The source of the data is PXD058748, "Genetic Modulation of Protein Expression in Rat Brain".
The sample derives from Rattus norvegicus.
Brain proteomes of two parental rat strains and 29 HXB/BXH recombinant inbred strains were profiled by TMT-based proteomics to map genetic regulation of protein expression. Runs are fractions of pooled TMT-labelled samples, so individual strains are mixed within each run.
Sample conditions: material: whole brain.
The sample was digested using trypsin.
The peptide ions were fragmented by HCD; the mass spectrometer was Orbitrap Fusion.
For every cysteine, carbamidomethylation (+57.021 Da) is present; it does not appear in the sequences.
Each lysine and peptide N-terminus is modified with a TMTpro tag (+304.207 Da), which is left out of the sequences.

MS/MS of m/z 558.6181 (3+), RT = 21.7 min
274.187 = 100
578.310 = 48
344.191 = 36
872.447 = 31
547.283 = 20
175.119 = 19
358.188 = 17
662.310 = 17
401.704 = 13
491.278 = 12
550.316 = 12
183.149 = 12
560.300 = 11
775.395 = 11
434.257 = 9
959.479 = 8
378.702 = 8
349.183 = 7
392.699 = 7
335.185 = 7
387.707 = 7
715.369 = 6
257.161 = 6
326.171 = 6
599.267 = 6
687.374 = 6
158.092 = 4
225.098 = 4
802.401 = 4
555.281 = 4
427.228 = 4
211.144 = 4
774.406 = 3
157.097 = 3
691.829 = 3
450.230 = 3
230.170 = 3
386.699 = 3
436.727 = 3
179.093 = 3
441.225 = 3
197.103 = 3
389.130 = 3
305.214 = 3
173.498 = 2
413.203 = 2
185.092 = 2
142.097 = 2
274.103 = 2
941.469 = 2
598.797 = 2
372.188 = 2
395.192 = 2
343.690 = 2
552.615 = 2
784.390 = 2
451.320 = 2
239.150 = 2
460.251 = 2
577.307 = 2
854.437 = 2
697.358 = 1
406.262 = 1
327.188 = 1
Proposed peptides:
  EGSHSPLDSADVR, probability 0.99
Elemental formula: C63[13C]7H113N19[15N]2O26
Precursor error: -1.0 ppm
Intensity explained: 85%
Bonds covered: 11 of 12
Protein: G-protein-signaling modulator 1 (Gpsm1, Q9R080)
Residues: 465-477
Protein's organism: Rattus norvegicus
Observed mass: 1672.832 Da
Ion assignments:
157.097	int. SP-CO
158.092	y1-NH3
175.119	y1
183.149	int. PL-CO
185.092	int. SP
197.103	int. SH-CO
211.144	int. PL
225.098	int. SH
257.161	y2-NH3
274.103	int. DSA
274.187	y2
305.214	tag ion
326.171	int. PLD
349.183	b4-H2O 2+
358.188	b4 2+
372.188	y3-NH3
389.130	int. DSAD
392.699	b5-H2O 2+
395.192	y11 3+
401.704	b5 2+
406.262	a1
413.203	int. SPLD
434.257	b1
436.727	y8 2+
441.225	b6-H2O 2+
450.230	b6 2+
460.251	y4
491.278	b2
547.283	y5
550.316	a3
552.615	parent-H2O 3+
555.281	b8-H2O 2+
560.300	b3-H2O
578.310	b3
598.797	b9-H2O 2+
599.267	int. PLDSAD
662.310	y6
687.374	a4
691.829	b11-H2O 2+
697.358	b4-H2O
715.369	b4
774.406	a5
775.395	y7
784.390	b5-H2O
802.401	b5
854.437	y8-H2O
872.447	y8
941.469	y9-H2O
959.479	y9